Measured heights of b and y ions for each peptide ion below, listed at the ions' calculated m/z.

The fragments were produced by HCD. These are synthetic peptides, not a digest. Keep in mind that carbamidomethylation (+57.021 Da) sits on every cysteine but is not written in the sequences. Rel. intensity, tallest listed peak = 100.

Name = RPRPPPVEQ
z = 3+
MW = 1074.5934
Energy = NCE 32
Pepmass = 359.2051
MZ                 Relative intensity annotation
========================================================
147.076            52.6               y1
205.635            3.4                b3++
254.161            61.6               b2
302.688            74.1               b5++
351.214            100.0              b6++
400.748            97.4               b7++
410.262            8.4                b3
465.269            69.1               b8++
701.421            9.2                b6

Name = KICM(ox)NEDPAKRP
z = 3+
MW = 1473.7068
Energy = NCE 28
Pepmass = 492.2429
MZ                 Relative intensity annotation
========================================================
116.071            10.7               y1
242.186            4.2                b2
272.172            2.8                y2
284.682            100.0              y5++
342.195            13.4               y6++
396.673            4.0                b6++
400.267            7.1                y3
402.217            3.6                b3
454.186            2.8                b7++
463.738            2.4                y8++
471.304            8.5                y4
537.256            3.5                y9++
549.252            3.2                b4
568.357            48.1               y5
617.271            20.9               y10++
663.295            8.0                b5
673.813            16.2               y11++
683.383            10.1               y6
792.338            7.3                b6
907.365            25.4               b7

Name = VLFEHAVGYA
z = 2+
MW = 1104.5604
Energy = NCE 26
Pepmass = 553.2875
MZ                 Relative intensity annotation
========================================================
213.160            45.5               b2
253.118            20.0               y2
310.140            11.2               y3
349.187            1.4                b6++
360.228            2.1                b3
398.721            0.8                b7++
409.208            2.4                y4
427.232            4.1                b8++
447.211            4.8                y8++
480.245            1.9                y5
489.271            1.2                b4
503.753            3.8                y9++
508.764            3.6                b9++
617.304            9.6                y6
626.330            5.6                b5
697.367            25.1               b6
746.347            8.3                y7
796.435            38.0               b7
853.457            71.4               b8
893.415            100.0              y8
1006.499           18.4               y9
1016.520           20.8               b9

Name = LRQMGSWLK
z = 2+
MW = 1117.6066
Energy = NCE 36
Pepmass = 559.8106
MZ                 Relative intensity annotation
========================================================
147.113            65.2               y1
260.197            31.4               y2
270.192            7.7                b2
529.292            3.5                b4
586.313            12.9               b5
590.330            7.5                y5
673.345            67.3               b6
859.424            100.0              b7
972.508            32.0               b8

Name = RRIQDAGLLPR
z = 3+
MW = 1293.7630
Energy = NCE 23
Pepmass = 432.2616
MZ                 Relative intensity annotation
========================================================
175.119            4.0                y1
272.172            5.2                y2
335.193            100.0              b5++
370.712            4.1                b6++
385.256            10.8               y3
455.764            7.0                b8++
512.307            44.0               b9++
555.361            15.4               y5
560.833            8.4                b10++
569.838            9.8                y10++
626.398            48.9               y6
741.425            4.2                y7

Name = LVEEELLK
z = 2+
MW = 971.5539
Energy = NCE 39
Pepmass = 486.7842
MZ                 Relative intensity annotation
========================================================
147.113            48.2               y1
213.160            35.8               b2
260.197            67.7               y2
342.202            3.0                b3
373.281            38.2               y3
502.324            25.2               y4
600.288            11.7               b5
631.366            25.7               y5
760.409            100.0              y6
859.477            37.1               y7

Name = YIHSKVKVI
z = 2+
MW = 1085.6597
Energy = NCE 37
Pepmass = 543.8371
MZ                 Relative intensity annotation
========================================================
132.102            31.0               y1
231.170            61.0               y2
277.155            16.7               b2
359.265            28.3               y3
405.763            100.0              y7++
414.214            95.6               b3
428.756            16.9               b7++
458.334            8.0                y4
462.305            8.6                y8++
478.290            11.5               b8++
501.246            19.3               b4
586.429            14.4               y5
629.341            29.8               b5
673.461            37.5               y6
728.409            27.0               b6
810.520            46.8               y7

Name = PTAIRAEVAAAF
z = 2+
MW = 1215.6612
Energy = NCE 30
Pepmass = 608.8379
MZ                 Relative intensity annotation
========================================================
166.086            74.1               y1
199.108            8.9                b2
237.123            49.3               y2
270.145            4.8                b3
308.160            3.9                y3
370.208            17.6               b7++
379.198            1.7                y4
419.743            39.0               b8++
455.261            100.0              b9++
490.780            84.1               b10++
526.298            12.7               b11++
539.330            4.2                b5
610.367            2.7                b6
739.410            15.4               b7
834.447            2.4                y8
838.478            19.1               b8
909.515            44.3               b9
947.531            2.7                y9
980.552            70.1               b10
1018.568           8.3                y10
1051.589           31.5               b11
1119.616           6.0                y11

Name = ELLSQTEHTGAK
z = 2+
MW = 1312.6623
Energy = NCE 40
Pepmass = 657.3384
MZ                 Relative intensity annotation
========================================================
147.113            38.9               y1
218.150            10.3               y2
243.134            100.0              b2
275.171            17.9               y3
356.218            5.3                b3
372.188            4.8                y7++
376.219            42.7               y4
436.217            4.8                y8++
479.733            15.1               y9++
513.278            52.8               y5
536.275            6.8                y10++
642.321            21.8               y6
743.368            48.8               y7
871.427            14.3               y8
958.459            78.6               y9
1071.543           24.8               y10

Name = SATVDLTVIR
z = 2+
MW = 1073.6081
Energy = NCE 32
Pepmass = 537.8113
MZ                 Relative intensity annotation
========================================================
159.076            17.2               b2
175.119            6.1                y1
260.124            16.9               b3
288.203            4.2                y2
301.205            0.4                y5++
359.193            0.7                b4
387.271            6.4                y3
408.253            0.9                y7++
458.777            0.8                y8++
474.219            1.4                b5
488.319            20.6               y4
587.304            0.3                b6
601.403            27.6               y5
716.430            100.0              y6
815.499            33.7               y7
916.546            26.5               y8
987.583            0.8                y9

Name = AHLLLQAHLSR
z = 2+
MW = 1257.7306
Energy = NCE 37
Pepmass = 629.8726
MZ                 Relative intensity annotation
========================================================
175.119            8.0                y1
209.103            100.0              b2
262.151            5.2                y2
322.187            60.3               b3
375.235            4.6                y3
412.741            1.6                y7++
435.271            11.1               b4
469.283            1.2                y8++
512.294            7.9                y4
548.355            3.0                b5
583.331            13.5               y5
594.354            6.4                y10++
676.414            6.2                b6
711.390            24.9               y6
747.451            0.9                b7
824.474            40.7               y7
937.558            56.7               y8
1050.642           62.3               y9

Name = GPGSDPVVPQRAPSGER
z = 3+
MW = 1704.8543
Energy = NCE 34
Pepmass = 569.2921
MZ                 Relative intensity annotation
========================================================
155.081            9.4                b2
175.119            9.3                y1
212.103            5.3                b3
299.135            1.7                b4
414.162            6.0                b5
499.262            12.0               y9++
545.268            2.1                y5
548.797            4.9                y10++
598.331            3.4                y11++
610.283            1.1                b7
616.305            2.1                y6
646.857            100.0              y12++
673.347            1.5                b14++
704.371            8.8                y13++
709.352            1.6                b8
747.887            5.8                y14++
776.397            23.2               y15++

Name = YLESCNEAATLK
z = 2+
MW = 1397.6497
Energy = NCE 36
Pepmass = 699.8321
MZ                 Relative intensity annotation
========================================================
147.113            38.2               y1
260.197            34.3               y2
277.155            100.0              b2
361.245            61.8               y3
406.197            10.5               b3
432.282            58.6               y4
453.721            4.3                y8++
493.229            1.4                b4
497.237            1.0                y9++
503.319            62.2               y5
632.361            27.1               y6
746.404            39.5               y7
906.435            34.4               y8
993.467            81.3               y9
1122.510           74.1               y10
1235.594           8.7                y11

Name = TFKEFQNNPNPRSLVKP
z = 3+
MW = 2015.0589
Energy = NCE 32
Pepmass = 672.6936
MZ                 Relative intensity annotation
========================================================
116.071            100.0              y1
244.166            18.4               y2
249.123            9.3                b2
377.218            3.3                b3
506.261            16.6               b4
653.329            5.7                b5
755.910            7.8                y13++
781.388            5.8                b6
820.431            16.7               y14++
837.423            16.0               b14++
884.479            17.0               y15++
886.958            29.3               b15++
951.005            28.0               b16++
1007.600           12.0               y9
1009.474           7.2                b8
1121.643           8.8                y10